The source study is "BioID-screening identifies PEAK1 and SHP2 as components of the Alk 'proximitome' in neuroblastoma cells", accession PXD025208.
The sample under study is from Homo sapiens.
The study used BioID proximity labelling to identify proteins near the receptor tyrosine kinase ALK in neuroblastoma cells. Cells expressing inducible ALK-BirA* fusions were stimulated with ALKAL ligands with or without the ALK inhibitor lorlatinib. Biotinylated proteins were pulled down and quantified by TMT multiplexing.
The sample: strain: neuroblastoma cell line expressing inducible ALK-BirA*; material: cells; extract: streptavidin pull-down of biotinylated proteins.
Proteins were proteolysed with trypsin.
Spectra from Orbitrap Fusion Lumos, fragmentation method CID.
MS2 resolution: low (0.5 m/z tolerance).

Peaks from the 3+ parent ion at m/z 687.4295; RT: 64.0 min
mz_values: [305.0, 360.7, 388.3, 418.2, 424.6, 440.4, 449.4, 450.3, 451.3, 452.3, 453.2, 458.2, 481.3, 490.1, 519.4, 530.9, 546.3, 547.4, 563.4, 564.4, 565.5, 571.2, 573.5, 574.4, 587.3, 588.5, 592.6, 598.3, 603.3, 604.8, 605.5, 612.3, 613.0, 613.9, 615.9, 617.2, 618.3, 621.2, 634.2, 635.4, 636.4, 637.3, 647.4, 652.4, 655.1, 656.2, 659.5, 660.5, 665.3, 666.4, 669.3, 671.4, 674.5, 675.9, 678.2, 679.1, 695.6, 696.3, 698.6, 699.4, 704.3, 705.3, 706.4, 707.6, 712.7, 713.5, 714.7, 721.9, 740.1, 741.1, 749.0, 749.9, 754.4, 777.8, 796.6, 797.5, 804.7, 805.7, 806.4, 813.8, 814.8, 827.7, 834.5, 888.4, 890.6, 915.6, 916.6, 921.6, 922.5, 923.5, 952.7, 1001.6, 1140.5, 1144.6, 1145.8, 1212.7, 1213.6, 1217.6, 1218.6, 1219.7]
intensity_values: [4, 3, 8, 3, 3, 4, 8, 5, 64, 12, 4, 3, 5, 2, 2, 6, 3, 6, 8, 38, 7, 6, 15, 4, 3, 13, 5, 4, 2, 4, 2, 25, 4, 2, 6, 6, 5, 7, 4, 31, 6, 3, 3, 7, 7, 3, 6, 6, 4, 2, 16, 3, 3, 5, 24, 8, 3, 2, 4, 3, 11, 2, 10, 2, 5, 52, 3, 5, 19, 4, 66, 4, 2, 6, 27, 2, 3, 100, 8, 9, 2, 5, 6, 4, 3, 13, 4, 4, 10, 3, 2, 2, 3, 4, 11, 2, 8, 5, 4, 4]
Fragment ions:
mz,ion
805.7,b13^2
749.0,b12^2
451.3,y1
713.5,b11^2
564.4,y2
635.4,y3
796.6,b13-H2O^2
678.2,b10^2
740.1,b12-H2O^2
669.3,b10-NH3^2 or b10-H2O^2
573.5,y8^2
915.6,b6
452.3,y1 isotope
1145.8,y8
706.4,y4
563.4,b8^2
565.5,y2 isotope
834.5,y5
636.4,y3 isotope
916.6,b6 isotope
707.6,y4 isotope
Interpretation: K(tmtpro)NPASLPLTQAALK(tmtpro)
Assignment confidence: 85%
Alternative assignments: (tmtpro)-KNPASLPLTQAALK(tmtpro) (confidence 10%)
The peaks do not settle the modification site.
Precursor error: +0.8 ppm
Matched intensity: 59%
Backbone bonds with an ion: 7 of 13
Protein: Treacle protein (TCOF1, Q13428)
Residues: 1065-1078
Protein's organism: Homo sapiens
Order not shown by the fragments: K1-L6, P7-L8